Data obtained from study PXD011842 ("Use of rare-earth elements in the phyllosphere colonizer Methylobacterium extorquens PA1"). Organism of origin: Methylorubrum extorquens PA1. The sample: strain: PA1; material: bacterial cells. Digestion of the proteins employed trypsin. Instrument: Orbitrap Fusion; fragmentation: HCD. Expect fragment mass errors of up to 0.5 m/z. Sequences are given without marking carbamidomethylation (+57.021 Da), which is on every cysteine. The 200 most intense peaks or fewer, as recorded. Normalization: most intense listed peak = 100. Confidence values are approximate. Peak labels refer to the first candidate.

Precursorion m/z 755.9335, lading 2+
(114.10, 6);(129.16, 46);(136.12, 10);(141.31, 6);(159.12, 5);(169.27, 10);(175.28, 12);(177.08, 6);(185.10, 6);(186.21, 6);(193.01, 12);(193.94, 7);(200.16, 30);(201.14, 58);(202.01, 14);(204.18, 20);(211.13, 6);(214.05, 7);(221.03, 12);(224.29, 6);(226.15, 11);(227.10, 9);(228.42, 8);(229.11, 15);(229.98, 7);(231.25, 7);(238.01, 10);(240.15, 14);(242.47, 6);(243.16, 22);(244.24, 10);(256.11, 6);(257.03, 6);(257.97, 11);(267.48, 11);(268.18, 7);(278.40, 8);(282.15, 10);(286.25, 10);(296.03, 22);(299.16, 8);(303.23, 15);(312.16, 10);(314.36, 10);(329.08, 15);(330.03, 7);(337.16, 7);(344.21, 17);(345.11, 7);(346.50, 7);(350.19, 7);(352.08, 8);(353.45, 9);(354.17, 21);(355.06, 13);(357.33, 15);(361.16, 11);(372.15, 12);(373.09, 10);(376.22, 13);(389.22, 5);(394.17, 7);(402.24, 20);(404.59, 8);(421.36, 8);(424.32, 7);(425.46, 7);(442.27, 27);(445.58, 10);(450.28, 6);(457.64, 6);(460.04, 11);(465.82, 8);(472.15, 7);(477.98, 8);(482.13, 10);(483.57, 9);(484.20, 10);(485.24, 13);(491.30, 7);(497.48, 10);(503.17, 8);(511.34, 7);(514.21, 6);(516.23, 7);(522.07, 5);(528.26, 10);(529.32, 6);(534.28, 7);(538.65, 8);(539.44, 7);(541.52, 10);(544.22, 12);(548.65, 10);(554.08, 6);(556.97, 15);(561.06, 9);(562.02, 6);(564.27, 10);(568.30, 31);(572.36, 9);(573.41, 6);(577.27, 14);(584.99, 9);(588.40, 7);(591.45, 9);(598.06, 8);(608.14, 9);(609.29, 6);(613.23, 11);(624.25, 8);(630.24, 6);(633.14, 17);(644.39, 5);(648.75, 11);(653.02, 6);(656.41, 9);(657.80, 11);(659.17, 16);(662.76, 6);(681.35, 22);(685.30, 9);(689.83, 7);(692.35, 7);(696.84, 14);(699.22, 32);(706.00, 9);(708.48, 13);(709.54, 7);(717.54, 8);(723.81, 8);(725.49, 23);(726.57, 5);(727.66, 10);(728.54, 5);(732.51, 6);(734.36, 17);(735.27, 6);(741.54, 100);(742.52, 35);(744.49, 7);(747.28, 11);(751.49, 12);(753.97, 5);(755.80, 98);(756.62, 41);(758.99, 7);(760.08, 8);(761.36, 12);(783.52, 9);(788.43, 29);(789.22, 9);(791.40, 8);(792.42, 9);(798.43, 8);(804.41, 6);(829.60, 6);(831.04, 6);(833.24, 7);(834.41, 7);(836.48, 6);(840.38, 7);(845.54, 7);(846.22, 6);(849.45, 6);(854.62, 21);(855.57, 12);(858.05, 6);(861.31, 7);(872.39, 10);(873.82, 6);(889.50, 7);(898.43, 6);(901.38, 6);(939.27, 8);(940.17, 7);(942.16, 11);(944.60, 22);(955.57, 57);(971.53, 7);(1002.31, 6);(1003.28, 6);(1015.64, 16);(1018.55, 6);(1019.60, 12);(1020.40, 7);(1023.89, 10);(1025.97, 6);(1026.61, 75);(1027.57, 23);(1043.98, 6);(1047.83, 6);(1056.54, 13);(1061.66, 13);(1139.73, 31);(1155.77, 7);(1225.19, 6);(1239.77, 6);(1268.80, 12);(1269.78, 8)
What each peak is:
  175.28 y(1)
  361.16 y(3)
  573.41 y(5)
  644.39 y(6)
  741.54 y(7)
  854.62 y(8)
  955.57 y(9)
  1026.61 y(10)
  1139.73 y(11)
  1268.80 y(12)
  699.22 y(13)²⁺
  243.16 b(2)
  372.15 b(3)
  485.24 b(4)
  442.27 y(4)-H2O
  836.48 y(8)-H2O
  226.15 b(2)-NH3
  354.17 b(3)-H2O
  849.45 b(8)-H2O
  344.21 a(3) or y(3)-NH3
  742.52 y(7) iso1
  855.57 y(8) iso1
  1027.57 y(10) iso1
  1269.78 y(12) iso1
Putative peptide: [Carbamyl]-AKEIATLPAIVGER (prob. 0.80) / other (prob. 0.20)
Neutral mass: 1509.852 Da